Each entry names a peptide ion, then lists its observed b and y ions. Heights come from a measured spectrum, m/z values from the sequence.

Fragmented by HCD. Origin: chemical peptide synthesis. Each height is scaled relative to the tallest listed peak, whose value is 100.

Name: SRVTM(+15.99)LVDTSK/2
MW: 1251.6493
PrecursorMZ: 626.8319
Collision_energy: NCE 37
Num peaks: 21
147.113 87 y1
234.145 100 y2
244.140 11 b2
296.150 10 b5++
335.193 82 y3
343.209 5 b3
352.692 10 b6++
402.226 5 b7++
444.257 8 b4
450.219 38 y4
510.263 8 b9++
549.288 11 y5
591.292 38 b5
662.372 7 y6
704.376 52 b6
803.444 28 b7
809.407 3 y7
910.455 5 y8
918.471 67 b8
1019.519 13 b9
1106.551 11 b10

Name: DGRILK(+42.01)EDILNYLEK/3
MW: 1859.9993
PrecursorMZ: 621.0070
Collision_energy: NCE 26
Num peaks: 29
147.113 5 y1
276.155 8 y2
329.157 5 b3
363.219 37 b6++
389.239 7 y3
390.219 6 y6++
427.740 14 b7++
442.241 7 b4
446.761 4 y7++
485.254 44 b8++
504.274 2 y8++
541.796 12 b9++
552.303 12 y4
555.325 37 b5
598.338 3 b10++
653.848 7 y10++
655.359 3 b11++
666.346 55 y5
725.430 32 b6
736.891 8 b12++
779.430 100 y6
854.473 17 b7
892.514 24 y7
969.500 66 b8
1007.541 31 y8
1082.584 20 b9
1136.583 20 y9
1195.668 2 b10
1306.689 2 y10

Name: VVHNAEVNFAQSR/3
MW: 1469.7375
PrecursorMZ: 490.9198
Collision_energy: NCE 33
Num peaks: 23
175.119 14 y1
199.144 1 b2
231.127 1 y4++
261.145 2 b5++
262.151 19 y2
304.661 4 y5++
325.666 8 b6++
336.203 19 b3
375.201 2 b7++
390.210 77 y3
432.222 2 b8++
450.246 13 b4
461.247 100 y4
505.756 2 b9++
521.283 27 b5
605.304 2 b11++
608.315 63 y5
650.326 79 b6
722.358 43 y6
749.394 21 b7
821.426 4 y7
863.437 22 b8
1010.505 2 b9

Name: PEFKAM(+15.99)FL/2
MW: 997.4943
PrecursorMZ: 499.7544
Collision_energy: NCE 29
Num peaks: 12
132.102 20 y1
227.103 88 b2
279.170 43 y2
360.673 10 b6++
374.171 16 b3
426.206 15 y3
434.207 42 b7++
573.303 15 b5
625.338 15 y5
720.339 23 b6
772.406 100 y6
901.449 84 y7

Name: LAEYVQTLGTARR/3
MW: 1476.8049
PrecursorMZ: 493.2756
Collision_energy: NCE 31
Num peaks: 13
175.119 11 y1
185.128 22 b2
314.171 5 b3
337.209 1 y6++
387.733 5 y7++
451.762 15 y8++
501.296 24 y9++
560.326 2 y5
582.828 49 y10++
647.349 100 y11++
673.410 1 y6
682.868 75 y12++
774.458 1 y7

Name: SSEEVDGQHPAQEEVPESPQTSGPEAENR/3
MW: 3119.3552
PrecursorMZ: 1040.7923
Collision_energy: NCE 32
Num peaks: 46
175.071 6 b2
175.119 5 y1
289.162 22 y2
304.114 7 b3
386.683 2 y7++
418.204 11 y3
433.157 26 b4
489.242 23 y4
532.225 10 b5
544.752 2 y10++
593.278 60 y11++
618.284 3 y5
633.273 3 b12++
636.794 22 y12++
647.252 5 b6
697.795 6 b13++
715.337 29 y6
749.842 83 y14++
762.316 15 b14++
772.358 58 y7
799.376 7 y15++
811.850 3 b15++
832.332 4 b8
859.390 56 y8
860.376 19 b16++
960.438 57 y9
968.414 2 b18++
969.391 30 b9
1066.444 1 b10
1076.493 2 y20++
1088.497 13 y10
1137.481 7 b11
1145.023 2 y21++
1185.549 100 y11
1237.563 4 y23++
1265.539 8 b12
1272.582 36 y12
1295.076 4 y24++
1394.582 7 b13
1401.624 9 y13
1498.677 81 y14
1523.625 27 b14
1597.745 3 y15
1622.693 48 b15
1848.788 3 b17
1935.820 3 b18

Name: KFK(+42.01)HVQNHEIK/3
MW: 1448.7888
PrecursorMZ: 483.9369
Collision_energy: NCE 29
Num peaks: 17
147.113 81 y1
260.197 55 y2
292.171 6 b4++
389.239 5 y3
434.238 28 y7++
502.767 6 y8++
526.298 8 y4
531.286 50 b8++
583.335 53 b4
587.820 42 y9++
595.807 100 b9++
640.341 31 y5
652.349 31 b10++
661.354 50 y10++
768.400 34 y6
867.468 11 y7
1004.527 8 y8

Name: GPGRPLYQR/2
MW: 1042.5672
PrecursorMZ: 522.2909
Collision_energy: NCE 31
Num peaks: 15
155.081 7 b2
175.119 47 y1
212.103 3 b3
303.178 3 y2
368.204 34 b4
371.206 6 b7++
416.743 3 y6++
435.235 10 b8++
445.254 4 y7++
466.241 6 y3
493.780 6 y8++
578.341 12 b6
676.378 100 y5
741.404 17 b7
869.463 32 b8

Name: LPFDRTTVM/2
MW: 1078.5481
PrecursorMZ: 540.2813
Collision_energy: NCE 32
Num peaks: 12
150.058 32 y1
211.144 12 b2
249.127 9 y2
416.222 6 b7++
465.756 2 b8++
483.739 100 y8++
607.323 8 y5
722.350 25 y6
831.436 12 b7
869.419 85 y7
930.504 9 b8
966.471 53 y8

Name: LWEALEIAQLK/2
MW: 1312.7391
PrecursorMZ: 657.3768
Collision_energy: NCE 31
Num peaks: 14
147.113 12 y1
260.197 9 y2
300.171 72 b2
388.255 13 y3
429.213 15 b3
459.293 25 y4
500.250 11 b4
572.377 21 y5
701.419 30 y6
742.377 4 b6
814.503 31 y7
885.540 59 y8
1014.583 100 y9
1200.662 8 y10

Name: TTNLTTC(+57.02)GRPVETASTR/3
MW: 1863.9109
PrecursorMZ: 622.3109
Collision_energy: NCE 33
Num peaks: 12
175.119 10 y1
203.103 21 b2
317.146 15 b3
535.283 10 y5
537.289 10 y10++
617.304 19 y11++
667.828 66 y12++
718.352 100 y13++
774.894 51 y14++
831.915 83 y15++
860.447 22 y8
882.439 7 y16++